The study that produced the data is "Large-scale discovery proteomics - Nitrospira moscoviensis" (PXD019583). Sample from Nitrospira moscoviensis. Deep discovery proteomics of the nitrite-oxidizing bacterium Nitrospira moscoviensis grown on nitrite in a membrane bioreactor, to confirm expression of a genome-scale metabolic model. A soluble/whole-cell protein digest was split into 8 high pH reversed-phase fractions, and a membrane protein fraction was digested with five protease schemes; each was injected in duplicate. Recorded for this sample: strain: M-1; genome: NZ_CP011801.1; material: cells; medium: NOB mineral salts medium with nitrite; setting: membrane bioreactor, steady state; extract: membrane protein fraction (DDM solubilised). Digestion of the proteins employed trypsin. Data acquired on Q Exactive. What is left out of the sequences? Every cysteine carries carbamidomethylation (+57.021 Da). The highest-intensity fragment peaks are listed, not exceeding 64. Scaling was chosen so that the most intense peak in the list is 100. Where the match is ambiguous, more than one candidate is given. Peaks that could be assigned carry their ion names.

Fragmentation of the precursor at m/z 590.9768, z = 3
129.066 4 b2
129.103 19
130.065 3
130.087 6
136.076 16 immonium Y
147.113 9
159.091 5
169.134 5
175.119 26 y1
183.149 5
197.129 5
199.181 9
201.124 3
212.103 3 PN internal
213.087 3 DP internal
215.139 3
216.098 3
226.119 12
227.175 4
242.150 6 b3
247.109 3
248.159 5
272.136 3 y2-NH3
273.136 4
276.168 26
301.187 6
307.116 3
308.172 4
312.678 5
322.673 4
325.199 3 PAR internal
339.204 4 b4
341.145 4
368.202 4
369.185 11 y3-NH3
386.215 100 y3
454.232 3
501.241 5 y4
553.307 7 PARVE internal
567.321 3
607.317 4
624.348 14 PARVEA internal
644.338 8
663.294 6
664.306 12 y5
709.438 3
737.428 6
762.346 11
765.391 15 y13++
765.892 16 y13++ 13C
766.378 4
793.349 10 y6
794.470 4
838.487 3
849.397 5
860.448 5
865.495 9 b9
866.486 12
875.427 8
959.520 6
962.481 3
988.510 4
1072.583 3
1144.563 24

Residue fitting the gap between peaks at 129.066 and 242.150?
The gap is 113.084, which matches leucine or isoleucine (L/I), residue mass 113.084.

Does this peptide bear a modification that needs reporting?
No, there is none to report.

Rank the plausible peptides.
AGIPARVEAIEYDPNR (prob. 99%)

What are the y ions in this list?
y1, y3, y4, y5, y6 and y13.

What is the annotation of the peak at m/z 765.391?
It is y13++ at m/z 765.391: the last 13 residues (PARVEAIEYDPNR), charge 2+.

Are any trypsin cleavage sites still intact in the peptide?
The peptide has 1, after R6.